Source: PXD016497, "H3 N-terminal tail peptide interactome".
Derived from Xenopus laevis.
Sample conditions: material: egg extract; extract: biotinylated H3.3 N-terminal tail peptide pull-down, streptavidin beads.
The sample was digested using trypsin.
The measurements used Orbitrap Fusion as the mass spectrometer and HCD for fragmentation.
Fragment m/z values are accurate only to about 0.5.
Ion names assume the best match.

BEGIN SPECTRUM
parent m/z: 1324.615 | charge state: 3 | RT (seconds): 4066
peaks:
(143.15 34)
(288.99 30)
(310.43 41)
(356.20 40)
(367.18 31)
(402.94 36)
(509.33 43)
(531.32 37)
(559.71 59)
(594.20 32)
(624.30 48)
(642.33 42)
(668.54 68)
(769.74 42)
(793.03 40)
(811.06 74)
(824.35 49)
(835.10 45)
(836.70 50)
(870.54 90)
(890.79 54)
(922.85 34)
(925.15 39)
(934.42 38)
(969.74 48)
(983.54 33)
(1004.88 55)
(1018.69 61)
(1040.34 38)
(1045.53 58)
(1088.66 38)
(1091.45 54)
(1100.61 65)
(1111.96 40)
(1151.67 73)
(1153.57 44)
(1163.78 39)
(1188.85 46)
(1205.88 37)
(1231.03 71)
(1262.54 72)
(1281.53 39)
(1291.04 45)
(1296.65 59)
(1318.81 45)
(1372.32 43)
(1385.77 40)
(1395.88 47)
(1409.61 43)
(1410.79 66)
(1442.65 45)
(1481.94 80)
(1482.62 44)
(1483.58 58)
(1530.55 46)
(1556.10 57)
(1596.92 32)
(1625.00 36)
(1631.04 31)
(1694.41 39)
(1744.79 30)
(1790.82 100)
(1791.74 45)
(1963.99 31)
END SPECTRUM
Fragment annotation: 1151.67 (y10) | 1409.61 (y12 +EE) | 1790.82 (y17) | 1088.66 (y22++) | 531.32 (b5) | 1482.62 (b13) | 969.74 (b18++) | 1004.88 (b19++ +A) | 1040.34 (b20++ +A) | 1091.45 (b21++ +T) | 1281.53 (b26++) | 1410.79 (b28++ +EE) | 1791.74 (y17 isotope)
Likeliest peptide: AEESNKPDEPQEQPDTAAAATPAAAAEEEAAQVEITYK isolated at M+1 (low)
Measured neutral mass: 3970.823 Da (M+1 peak)